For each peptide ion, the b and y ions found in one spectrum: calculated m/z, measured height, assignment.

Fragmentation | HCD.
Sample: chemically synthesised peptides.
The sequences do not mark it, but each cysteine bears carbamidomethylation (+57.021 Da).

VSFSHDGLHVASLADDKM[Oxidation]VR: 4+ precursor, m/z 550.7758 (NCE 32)
picco 175.119 int. 82 [y1]
picco 187.108 int. 124 [b2]
picco 274.187 int. 32 [y2]
picco 275.163 int. 46 [y4 2+]
picco 332.676 int. 266 [y5 2+]
picco 334.176 int. 25 [b3]
picco 390.189 int. 30 [y6 2+]
picco 421.223 int. 97 [y3]
picco 425.708 int. 31 [y7 2+]
picco 453.235 int. 57 [y12 3+]
picco 490.733 int. 170 [b9 2+]
picco 509.936 int. 72 [y14 3+]
picco 525.766 int. 53 [y9 2+]
picco 540.267 int. 39 [b10 2+]
picco 549.318 int. 52 [y4]
picco 551.262 int. 1000 [b16 3+]
picco 561.285 int. 164 [y10 2+]
picco 575.786 int. 32 [b11 2+]
picco 593.960 int. 159 [b17 3+]
picco 593.965 int. 159 [y16 3+]
picco 610.819 int. 94 [y11 2+]
picco 619.302 int. 69 [b12 2+]
picco 622.976 int. 156 [y17 3+]
picco 664.345 int. 56 [y5]
picco 671.999 int. 99 [y18 3+]
picco 679.348 int. 67 [y12 2+]
picco 701.009 int. 121 [y19 3+]
picco 764.401 int. 40 [y14 2+]
picco 768.876 int. 40 [b15 2+]
picco 779.372 int. 92 [y6]
picco 821.914 int. 59 [y15 2+]
picco 850.409 int. 89 [y7]
picco 890.437 int. 40 [b17 2+]
picco 890.444 int. 40 [y16 2+]
picco 963.493 int. 42 [y8]
picco 1050.525 int. 43 [y9]
picco 1121.562 int. 60 [y10]

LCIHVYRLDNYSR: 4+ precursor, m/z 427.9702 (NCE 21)
picco 175.119 int. 13 [y1]
picco 213.111 int. 3 [y3 2+]
picco 262.151 int. 13 [y2]
picco 262.636 int. 23 [b4 2+]
picco 274.122 int. 34 [b2]
picco 312.170 int. 7 [b5 2+]
picco 387.206 int. 4 [b3]
picco 390.874 int. 20 [b9 3+]
picco 395.872 int. 25 [y9 3+]
picco 441.558 int. 80 [y10 3+]
picco 462.238 int. 6 [y7 2+]
picco 479.253 int. 261 [y11 3+]
picco 512.254 int. 4 [b12 3+]
picco 524.265 int. 29 [b4]
picco 532.596 int. 1000 [y12 3+]
picco 539.257 int. 21 [y4]
picco 543.770 int. 106 [y8 2+]
picco 585.808 int. 9 [b9 2+]
picco 593.304 int. 132 [y9 2+]
picco 642.830 int. 18 [b10 2+]
picco 654.284 int. 3 [y5]
picco 661.834 int. 77 [y10 2+]

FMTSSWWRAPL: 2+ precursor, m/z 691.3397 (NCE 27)
picco 229.155 int. 481 [y2]
picco 279.116 int. 383 [b2]
picco 300.192 int. 95 [y3]
picco 380.164 int. 115 [b3]
picco 456.293 int. 233 [y4]
picco 552.285 int. 103 [y9 2+]
picco 642.372 int. 426 [y5]
picco 828.452 int. 395 [y6]
picco 915.484 int. 350 [y7]
picco 1002.516 int. 456 [y8]
picco 1082.488 int. 130 [b8]
picco 1103.563 int. 1000 [y9]
picco 1153.525 int. 363 [b9]

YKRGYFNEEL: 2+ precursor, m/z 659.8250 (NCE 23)
picco 132.102 int. 26 [y1]
picco 261.145 int. 33 [y2]
picco 292.166 int. 17 [b2]
picco 448.267 int. 26 [b3]
picco 465.235 int. 18 [b7 2+]
picco 529.756 int. 256 [b8 2+]
picco 594.278 int. 1000 [b9 2+]
picco 668.352 int. 27 [b5]
picco 815.420 int. 90 [b6]
picco 929.463 int. 82 [b7]
picco 1027.484 int. 25 [y8]
picco 1058.505 int. 136 [b8]
picco 1187.548 int. 18 [b9]

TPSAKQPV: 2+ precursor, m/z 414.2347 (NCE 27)
picco 118.086 int. 30 [y1]
picco 199.108 int. 192 [b2]
picco 215.139 int. 467 [y2]
picco 286.140 int. 20 [b3]
picco 307.169 int. 8 [b6 2+]
picco 315.184 int. 10 [y6 2+]
picco 343.198 int. 44 [y3]
picco 355.695 int. 99 [b7 2+]
picco 357.177 int. 29 [b4]
picco 363.711 int. 1000 [y7 2+]
picco 471.293 int. 45 [y4]
picco 485.272 int. 61 [b5]
picco 542.330 int. 70 [y5]
picco 613.330 int. 171 [b6]
picco 629.362 int. 234 [y6]
picco 710.383 int. 4 [b7]
picco 726.414 int. 55 [y7]

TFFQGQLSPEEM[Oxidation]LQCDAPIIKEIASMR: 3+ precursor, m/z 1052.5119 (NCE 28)
picco 175.119 int. 195 [y1]
picco 249.123 int. 390 [b2]
picco 289.160 int. 79 [y5 2+]
picco 396.192 int. 177 [b3]
picco 464.229 int. 88 [y4]
picco 524.250 int. 88 [b4]
picco 577.313 int. 55 [y5]
picco 579.339 int. 88 [y10 2+]
picco 581.272 int. 58 [b5]
picco 614.858 int. 88 [y11 2+]
picco 706.355 int. 204 [y6]
picco 709.330 int. 120 [b6]
picco 752.387 int. 94 [y13 2+]
picco 816.416 int. 105 [y14 2+]
picco 822.414 int. 137 [b7]
picco 834.450 int. 138 [y7]
picco 872.958 int. 77 [y15 2+]
picco 909.446 int. 74 [b8]
picco 946.476 int. 127 [y16 2+]
picco 947.534 int. 45 [y8]
picco 1010.997 int. 59 [y17 2+]
picco 1075.518 int. 72 [y18 2+]
picco 1124.045 int. 1000 [y19 2+]
picco 1135.542 int. 234 [b10]
picco 1157.671 int. 274 [y10]
picco 1167.561 int. 790 [y20 2+]
picco 1224.103 int. 306 [y21 2+]
picco 1225.590 int. 183 [b21 2+]
picco 1228.708 int. 166 [y11]
picco 1288.132 int. 112 [y22 2+]
picco 1316.643 int. 518 [y23 2+]
picco 1380.672 int. 59 [y24 2+]
picco 1454.206 int. 74 [y25 2+]
picco 1503.766 int. 119 [y13]
picco 1631.824 int. 78 [y14]

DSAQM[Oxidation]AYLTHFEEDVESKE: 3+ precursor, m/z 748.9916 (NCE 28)
picco 148.060 int. 91 [y1]
picco 203.066 int. 557 [b2]
picco 274.103 int. 173 [b3]
picco 276.155 int. 382 [y2]
picco 363.187 int. 737 [y3]
picco 402.162 int. 252 [b4]
picco 492.230 int. 245 [y4]
picco 549.197 int. 151 [b5]
picco 556.243 int. 77 [y9 2+]
picco 591.298 int. 248 [y5]
picco 620.234 int. 114 [b6]
picco 624.773 int. 309 [y10 2+]
picco 675.296 int. 319 [y11 2+]
picco 706.325 int. 190 [y6]
picco 731.838 int. 506 [y12 2+]
picco 783.298 int. 41 [b7]
picco 813.370 int. 547 [y13 2+]
picco 827.838 int. 57 [b14 2+]
picco 835.368 int. 209 [y7]
picco 848.889 int. 1000 [y14 2+]
picco 896.382 int. 32 [b8]
picco 922.406 int. 892 [y15 2+]
picco 964.411 int. 265 [y8]
picco 986.436 int. 220 [y16 2+]
picco 1021.954 int. 193 [y17 2+]
picco 1065.470 int. 33 [y18 2+]
picco 1111.479 int. 365 [y9]
picco 1134.488 int. 47 [b10]
picco 1248.538 int. 202 [y10]
picco 1349.586 int. 159 [y11]
picco 1462.670 int. 91 [y12]

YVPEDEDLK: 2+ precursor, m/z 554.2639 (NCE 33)
picco 147.113 int. 155 [y1]
picco 260.197 int. 390 [y2]
picco 263.139 int. 148 [b2]
picco 375.224 int. 70 [y3]
picco 423.198 int. 542 [y7 2+]
picco 504.266 int. 95 [y4]
picco 619.293 int. 231 [y5]
picco 748.336 int. 249 [y6]
picco 845.389 int. 1000 [y7]
picco 944.457 int. 10 [y8]

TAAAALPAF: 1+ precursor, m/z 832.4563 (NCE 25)
picco 237.123 int. 68 [y2]
picco 244.129 int. 56 [b3]
picco 315.166 int. 92 [b4]
picco 334.176 int. 837 [y3]
picco 386.203 int. 751 [b5]
picco 447.260 int. 197 [y4]
picco 499.287 int. 1000 [b6]

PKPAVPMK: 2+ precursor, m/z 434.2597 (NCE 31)
picco 147.113 int. 145 [y1]
picco 226.155 int. 423 [b2]
picco 278.153 int. 19 [y2]
picco 321.686 int. 157 [y6 2+]
picco 375.206 int. 568 [y3]
picco 385.733 int. 70 [y7 2+]
picco 474.274 int. 49 [y4]
picco 493.313 int. 17 [b5]
picco 545.312 int. 24 [y5]
picco 642.364 int. 1000 [y6]
picco 721.407 int. 21 [b7]
picco 770.459 int. 26 [y7]

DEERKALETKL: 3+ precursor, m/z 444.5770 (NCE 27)
picco 132.102 int. 446 [y1]
picco 245.077 int. 271 [b2]
picco 260.197 int. 102 [y2]
picco 302.189 int. 78 [y5 2+]
picco 329.661 int. 44 [b5 2+]
picco 337.708 int. 30 [y6 2+]
picco 361.245 int. 214 [y3]
picco 365.180 int. 248 [b6 2+]
picco 374.119 int. 37 [b3]
picco 401.755 int. 19 [y7 2+]
picco 421.722 int. 147 [b7 2+]
picco 479.806 int. 202 [y8 2+]
picco 486.243 int. 152 [b8 2+]
picco 490.287 int. 244 [y4]
picco 530.221 int. 38 [b4]
picco 536.767 int. 165 [b9 2+]
picco 544.327 int. 486 [y9 2+]
picco 600.815 int. 1000 [b10 2+]
picco 603.371 int. 197 [y5]
picco 608.848 int. 54 [y10 2+]
picco 658.315 int. 151 [b5]
picco 674.408 int. 64 [y6]
picco 729.353 int. 64 [b6]
picco 842.437 int. 25 [b7]
picco 971.479 int. 76 [b8]
picco 1072.527 int. 32 [b9]

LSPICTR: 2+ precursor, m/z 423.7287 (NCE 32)
picco 175.119 int. 80 [y1]
picco 201.123 int. 137 [b2]
picco 276.167 int. 27 [y2]
picco 323.671 int. 1000 [y5 2+]
picco 367.187 int. 46 [y6 2+]
picco 436.197 int. 431 [y3]
picco 549.281 int. 285 [y4]
picco 646.334 int. 641 [y5]
picco 733.366 int. 114 [y6]

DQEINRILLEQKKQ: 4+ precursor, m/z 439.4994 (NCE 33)
picco 147.076 int. 1000 [y1]
picco 244.093 int. 509 [b2]
picco 266.166 int. 149 [y4 2+]
picco 275.171 int. 387 [y2]
picco 330.687 int. 118 [y5 2+]
picco 373.135 int. 52 [b3]
picco 385.912 int. 138 [y9 3+]
picco 387.229 int. 426 [y6 2+]
picco 423.926 int. 757 [y10 3+]
picco 443.771 int. 238 [y7 2+]
picco 461.621 int. 583 [y11 3+]
picco 500.314 int. 48 [y8 2+]
picco 504.635 int. 196 [y12 3+]
picco 531.325 int. 259 [y4]
picco 578.364 int. 33 [y9 2+]
picco 635.385 int. 396 [y10 2+]
picco 660.367 int. 428 [y5]
picco 691.928 int. 68 [y11 2+]
picco 773.452 int. 285 [y6]
picco 886.536 int. 43 [y7]